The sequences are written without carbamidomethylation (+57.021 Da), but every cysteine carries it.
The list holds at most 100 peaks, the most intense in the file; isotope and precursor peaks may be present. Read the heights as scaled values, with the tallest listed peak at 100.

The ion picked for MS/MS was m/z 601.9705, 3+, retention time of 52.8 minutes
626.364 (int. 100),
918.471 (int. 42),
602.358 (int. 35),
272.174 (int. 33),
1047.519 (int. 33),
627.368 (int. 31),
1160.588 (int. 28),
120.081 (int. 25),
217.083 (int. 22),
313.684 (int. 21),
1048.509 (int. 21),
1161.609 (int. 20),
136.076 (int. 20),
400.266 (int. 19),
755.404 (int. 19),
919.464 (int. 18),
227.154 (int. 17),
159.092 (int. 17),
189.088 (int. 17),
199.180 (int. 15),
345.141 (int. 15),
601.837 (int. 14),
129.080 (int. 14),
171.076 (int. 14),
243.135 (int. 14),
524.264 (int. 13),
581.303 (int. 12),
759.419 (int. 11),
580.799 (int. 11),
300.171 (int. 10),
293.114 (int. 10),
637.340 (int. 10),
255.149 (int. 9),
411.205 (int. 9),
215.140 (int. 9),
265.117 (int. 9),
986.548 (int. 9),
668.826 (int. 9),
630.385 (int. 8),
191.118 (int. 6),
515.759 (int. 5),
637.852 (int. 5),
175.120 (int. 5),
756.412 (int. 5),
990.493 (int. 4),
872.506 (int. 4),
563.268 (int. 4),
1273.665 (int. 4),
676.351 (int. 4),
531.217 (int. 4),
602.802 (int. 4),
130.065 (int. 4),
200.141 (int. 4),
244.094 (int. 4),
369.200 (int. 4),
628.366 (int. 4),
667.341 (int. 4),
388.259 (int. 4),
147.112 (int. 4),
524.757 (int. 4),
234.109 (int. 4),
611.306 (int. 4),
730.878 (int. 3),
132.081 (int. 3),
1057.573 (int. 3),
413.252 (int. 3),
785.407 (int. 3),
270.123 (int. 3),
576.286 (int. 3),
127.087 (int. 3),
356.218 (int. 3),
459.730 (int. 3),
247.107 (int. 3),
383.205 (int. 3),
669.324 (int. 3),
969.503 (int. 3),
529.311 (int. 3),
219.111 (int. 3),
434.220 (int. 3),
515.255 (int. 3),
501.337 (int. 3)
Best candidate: TDQWLLEYEPEKPR
Est. probability: 99%
Modified residues: none
Chemical formula: C82H122N20O26
Monoisotopic mass: 1802.8839 Da
Mass error: +3.2 ppm
Matched intensity: 62%
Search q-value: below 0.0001
From protein: Oxidoreductase, hypothetical (BruAb1_0738, Q57E22)
Location: 20-33
Protein's organism: Brucella abortus
Neutral mass: 1802.890 Da
Order not fixed by the main ion series: T1-D2
Peak identities: 136.076 Y immonium, 159.092 W immonium, 175.120 y1, 189.088 a2, 215.140 int. LE-CO, 217.083 b2, 243.135 int. LE, 244.094 int. DQ, 255.149 y2-NH3, 265.117 int. EY-CO, 272.174 y2, 293.114 int. EY, 300.171 int. WL, 313.684 y5++, 345.141 b3, 356.218 int. LLE, 369.200 y6-H2O++, 400.266 y3, 413.252 int. WLL, 459.730 y7++, 515.255 y8-H2O++, 524.264 y8++, 529.311 y4, 531.217 b4, 580.799 y9++, 581.303 y9++ 13C, 626.364 y5, 627.368 y5 13C, 628.366 y5 13C2, 637.340 y10++, 755.404 y6, 756.412 y6 13C, 785.407 y12-H2O++, 918.471 y7, 1047.519 y8, 1160.588 y9, 1273.665 y10

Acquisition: Organism of origin: Brucella abortus. Experimental condition: strain: 104-M; material: cells. The protease here was trypsin. Instrument of acquisition: Q Exactive.